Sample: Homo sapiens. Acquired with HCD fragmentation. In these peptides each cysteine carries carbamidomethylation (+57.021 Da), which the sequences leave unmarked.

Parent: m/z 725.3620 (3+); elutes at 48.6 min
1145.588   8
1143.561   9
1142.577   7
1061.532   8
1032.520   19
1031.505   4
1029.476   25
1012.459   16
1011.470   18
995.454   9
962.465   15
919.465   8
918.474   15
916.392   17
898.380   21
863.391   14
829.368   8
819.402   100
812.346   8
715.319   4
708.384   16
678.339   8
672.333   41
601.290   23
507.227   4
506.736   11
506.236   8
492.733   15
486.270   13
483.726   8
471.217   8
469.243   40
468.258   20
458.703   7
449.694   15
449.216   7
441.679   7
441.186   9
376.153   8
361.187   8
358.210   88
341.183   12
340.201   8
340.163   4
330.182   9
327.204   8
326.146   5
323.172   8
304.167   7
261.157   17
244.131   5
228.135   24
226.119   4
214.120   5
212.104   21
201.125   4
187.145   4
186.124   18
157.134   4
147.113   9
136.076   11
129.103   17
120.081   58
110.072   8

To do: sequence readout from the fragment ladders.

The precursor m/z of 725.3620 at charge 3+ translates to a neutral mass of 2173.064 Da.

y series, reading in from the C-terminus, initial value water plus a proton (19.018):
y1 147.113: +128.095 = K
y2 261.157: +114.044 = N
y3 358.210: +97.053 = P
y4 486.270: +128.060 = Q
y5 601.290: +115.020 = D
y6 672.333: +71.043 = A
y7 819.402: +147.069 = F
y8 918.474: +99.072 = V
y9 1032.520: +114.046 = N
y10 1145.588: +113.068 = L/I
Interval from the last y ion to the full peptide (MH+): 1028.48 = a gap, not read here

From a start of one proton (1.007), the b ions read from the N-terminal end:
b 715.319: +714.312 = a gap, not read here
b 829.368: +114.049 = N
b 916.392: +87.024 = S
b 1029.476: +113.084 = L/I
b 1142.577: +113.101 = L/I

Together the steps give (714.312 Da)NSLLNVFADQPNK, with each open stretch written as its mass. L = Leu or Ile.

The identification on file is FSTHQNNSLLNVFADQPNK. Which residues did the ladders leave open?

The gap of 714.312 is FSTHQN, calculated 714.309.
Whole peptide: calculated 2173.055 Da, measured 2173.064.

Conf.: 0.99
Identified fragments:
* 147.113 = y1
* 261.157 = y2
* 358.210 = y3
* 486.270 = y4
* 601.290 = y5
* 672.333 = y6
* 819.402 = y7
* 918.474 = y8
* 1032.520 = y9
* 1145.588 = y10
* 715.319 = b6
* 829.368 = b7
* 916.392 = b8
* 458.703 = b8^2
* 1029.476 = b9
* 1142.577 = b10
* 678.339 = b12^2
* 129.103 = y1-H2O
* 244.131 = y2-NH3
* 340.201 = y3-H2O
* 341.183 = y3-NH3
* 468.258 = y4-H2O
* 469.243 = y4-NH3
* 812.346 = b7-NH3
* 898.380 = b8-H2O
* 449.694 = b8-H2O^2
* 1011.470 = b9-H2O
* 1012.459 = b9-NH3
* 506.236 = b9-H2O^2
* 506.736 = b9-NH3^2
* 186.124 = int. NV-CO
* 201.125 = int. SL
* 212.104 = int. PN
* 214.120 = int. NV
* 226.119 = int. QP
* 228.135 = int. LN
* 326.146 = int. STH
* 327.204 = int. LNV
* 340.163 = int. QPN
* 361.187 = int. NVF
* 110.072 = imm. H
* 120.081 = imm. F